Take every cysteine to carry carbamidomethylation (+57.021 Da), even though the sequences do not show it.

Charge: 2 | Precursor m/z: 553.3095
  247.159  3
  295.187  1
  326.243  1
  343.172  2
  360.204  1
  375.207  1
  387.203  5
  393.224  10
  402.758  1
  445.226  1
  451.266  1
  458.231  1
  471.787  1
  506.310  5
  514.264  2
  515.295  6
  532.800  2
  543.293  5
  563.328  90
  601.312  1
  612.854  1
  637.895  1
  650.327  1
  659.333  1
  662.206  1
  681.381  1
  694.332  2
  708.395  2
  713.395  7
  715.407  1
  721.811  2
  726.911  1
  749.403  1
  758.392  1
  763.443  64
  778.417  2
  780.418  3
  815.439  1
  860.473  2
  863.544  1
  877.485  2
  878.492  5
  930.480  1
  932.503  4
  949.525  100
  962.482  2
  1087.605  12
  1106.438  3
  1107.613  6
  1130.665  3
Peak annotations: 343.172 is b3; 387.203 is int(WK[+72.0211]); 393.224 is y3; 506.310 is y4; 515.295 is a4; 543.293 is b4; 563.328 is y5; 713.395 is b6; 763.443 is y6; 860.473 is b7; 932.503 is y7-17; 949.525 is y7
Proposed peptides:
1. GVWK[+72.0211]GLFAR (75%)
2. none of these (25%)
Observed mass: 1104.604 Da

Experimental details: The sample was sourced from Mus musculus. Experimental condition: material: kidney. Proteolytic enzyme: trypsin. Data acquired on timsTOF Pro. Processing: isotope clusters collapsed and converted to charge 1; other peaks left as measured.